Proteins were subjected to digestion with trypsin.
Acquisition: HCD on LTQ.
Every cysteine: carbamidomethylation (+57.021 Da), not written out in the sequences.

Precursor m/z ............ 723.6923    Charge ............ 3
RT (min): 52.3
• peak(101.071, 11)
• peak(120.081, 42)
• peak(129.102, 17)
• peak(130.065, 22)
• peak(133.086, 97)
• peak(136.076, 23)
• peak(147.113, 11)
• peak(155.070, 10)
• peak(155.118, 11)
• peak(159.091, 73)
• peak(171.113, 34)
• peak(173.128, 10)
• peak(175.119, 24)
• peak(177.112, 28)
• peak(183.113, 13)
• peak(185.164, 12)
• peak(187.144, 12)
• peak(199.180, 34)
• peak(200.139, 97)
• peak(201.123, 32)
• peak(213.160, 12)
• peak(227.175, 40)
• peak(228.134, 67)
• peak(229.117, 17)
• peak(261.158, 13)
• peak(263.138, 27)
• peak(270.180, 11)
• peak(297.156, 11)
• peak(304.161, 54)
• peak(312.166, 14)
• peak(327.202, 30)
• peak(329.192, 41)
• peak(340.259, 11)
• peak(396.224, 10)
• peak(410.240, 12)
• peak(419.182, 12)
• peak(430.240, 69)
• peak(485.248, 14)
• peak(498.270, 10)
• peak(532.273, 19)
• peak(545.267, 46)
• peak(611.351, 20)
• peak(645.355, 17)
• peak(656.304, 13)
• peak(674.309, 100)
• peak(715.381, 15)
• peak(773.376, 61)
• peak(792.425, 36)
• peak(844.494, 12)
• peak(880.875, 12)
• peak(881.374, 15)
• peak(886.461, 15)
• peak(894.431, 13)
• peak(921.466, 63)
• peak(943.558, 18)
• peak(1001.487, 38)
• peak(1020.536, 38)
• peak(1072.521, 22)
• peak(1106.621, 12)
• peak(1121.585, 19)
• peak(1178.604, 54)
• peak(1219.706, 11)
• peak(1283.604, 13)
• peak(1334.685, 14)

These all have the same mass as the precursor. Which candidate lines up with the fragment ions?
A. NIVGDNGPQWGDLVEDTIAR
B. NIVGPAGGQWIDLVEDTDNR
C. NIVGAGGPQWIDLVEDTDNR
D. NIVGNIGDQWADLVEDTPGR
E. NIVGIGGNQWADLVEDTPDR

D, which is NIVGNIGDQWADLVEDTPGR. Totals of matched b and y ions: 3 for A, 3 for B, 3 for C, 14 for D and 4 for E.

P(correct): 99%
Annotation: y6 674.309, a2 200.139, immonium W 159.091, y4 430.240, b2 228.134, y7 773.376, y5 545.267, y3 329.192, y9 1001.487, int(IG) 171.113, int(DL-CO) 201.123, b3 327.202, y1 175.119, y10 1072.521, b6 611.351, int(DL) 229.117, y8 886.461, y3-NH3 312.166, b9-NH3 894.431, y6-H2O 656.304, b12 1283.604, int(IV-CO) 185.164, int(IV) 213.160, immonium Q 101.071, int(IVG) 270.180, b5 498.270